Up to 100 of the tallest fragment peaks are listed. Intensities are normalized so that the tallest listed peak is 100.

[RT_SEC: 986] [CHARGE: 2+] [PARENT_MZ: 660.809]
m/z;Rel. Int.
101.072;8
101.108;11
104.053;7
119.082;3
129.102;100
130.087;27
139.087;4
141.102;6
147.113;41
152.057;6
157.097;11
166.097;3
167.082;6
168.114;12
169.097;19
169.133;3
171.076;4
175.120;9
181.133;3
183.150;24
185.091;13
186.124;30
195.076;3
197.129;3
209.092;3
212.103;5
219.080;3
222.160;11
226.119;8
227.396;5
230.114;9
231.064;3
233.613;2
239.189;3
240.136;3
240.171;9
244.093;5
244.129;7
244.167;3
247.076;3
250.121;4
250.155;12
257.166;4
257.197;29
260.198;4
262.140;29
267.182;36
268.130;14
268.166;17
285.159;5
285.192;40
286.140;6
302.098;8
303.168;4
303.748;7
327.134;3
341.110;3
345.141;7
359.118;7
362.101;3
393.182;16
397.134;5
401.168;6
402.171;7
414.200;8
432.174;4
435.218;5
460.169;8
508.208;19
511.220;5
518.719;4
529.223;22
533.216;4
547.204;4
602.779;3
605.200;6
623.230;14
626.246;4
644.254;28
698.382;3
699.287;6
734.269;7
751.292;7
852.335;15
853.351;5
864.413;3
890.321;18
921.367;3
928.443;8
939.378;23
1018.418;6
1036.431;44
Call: KGVPSTQDDMDK [99%]
Modified residues: none | Chemical formula: C53H89N15O22S | Calculated monoisotopic mass: 1319.6027 Da | Matched intensity: 75% | Protein match: LD30155p (lost, Q9VN21) | Protein's organism: Drosophila melanogaster | Neutral mass: 1319.603 Da
Ions assigned:
immonium Q: 101.072
a1: 101.108
immonium M: 104.053
y1-H2O: 129.102
y1-NH3: 130.087
y1: 147.113
int(GV): 157.097
int(PS-H2O): 167.082
b2-H2O: 168.114
b2-NH3: 169.097
int(VP-CO): 169.133
int(PS): 185.091
b2: 186.124
int(VP): 197.129
int(TQ-H2O): 212.103
int(DM-CO): 219.080
int(TQ): 230.114
int(QD): 244.093
y2-H2O: 244.129
int(DM): 247.076
a3: 257.197
y2: 262.140
b3-H2O: 267.182
int(PST-H2O): 268.130
b3-NH3: 268.166
b3: 285.192
int(PST): 286.140
int(TQD): 345.141
int(QDD): 359.118
int(DDM): 362.101
y3: 393.182
int(PSTQ): 414.200
int(STQD): 432.174
int(TQDD): 460.169
y4: 508.208
y9++: 518.719
int(PSTQD): 529.223
y5: 623.230
int(PSTQDD): 644.254
b7: 698.382
y6-NH3: 734.269
y6: 751.292
y7: 852.335
y8-H2O: 921.367
b9: 928.443
y8: 939.378
y9-H2O: 1018.418
y9: 1036.431

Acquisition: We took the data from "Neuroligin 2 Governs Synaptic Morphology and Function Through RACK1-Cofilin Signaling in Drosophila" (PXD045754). The sample analysed here came from Drosophila melanogaster. The sample: extract: affinity pull-down. The enzyme used for digestion was trypsin. Instrument and fragmentation method: Q Exactive, HCD.